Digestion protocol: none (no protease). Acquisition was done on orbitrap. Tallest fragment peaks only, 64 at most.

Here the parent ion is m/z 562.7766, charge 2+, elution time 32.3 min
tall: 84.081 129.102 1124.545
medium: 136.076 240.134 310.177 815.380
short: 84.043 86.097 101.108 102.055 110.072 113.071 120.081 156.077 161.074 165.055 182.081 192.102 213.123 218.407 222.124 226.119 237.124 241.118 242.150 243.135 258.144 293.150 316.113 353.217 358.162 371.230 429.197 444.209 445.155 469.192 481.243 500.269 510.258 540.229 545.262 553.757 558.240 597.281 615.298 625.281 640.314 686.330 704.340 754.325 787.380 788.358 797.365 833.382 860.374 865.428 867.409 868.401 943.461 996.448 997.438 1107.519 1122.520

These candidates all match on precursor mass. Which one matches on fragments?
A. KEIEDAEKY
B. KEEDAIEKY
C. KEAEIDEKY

Which one? A, KEIEDAEKY. b and y ions matched: 14 for A, 8 for B and 8 for C.

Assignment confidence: near certain
Peaks accounted for: 84.081: K-NH3 immonium | 1124.545: precursor | 815.380: b7 | 240.134: b2-H2O | 310.177: y2 | 136.076: Y immonium | 867.409: y7 | 182.081: y1 | 797.365: b7-H2O | 686.330: b6 | 258.144: b2 | 86.097: L/I immonium | 615.298: b5 | 996.448: y8 | 445.155: internal EDAE | 316.113: internal EDA | 371.230: b3 | 101.108: a1 | 102.055: E immonium | 241.118: b2-NH3 | 943.461: b8 | 84.043: E-H2O immonium | 625.281: y5 | 358.162: internal IED | 754.325: y6 | 787.380: a7 | 597.281: b5-H2O | 293.150: y2-NH3 | 510.258: y4 | 500.269: b4 | 353.217: b3-H2O | 429.197: internal IEDA | 444.209: internal DAEK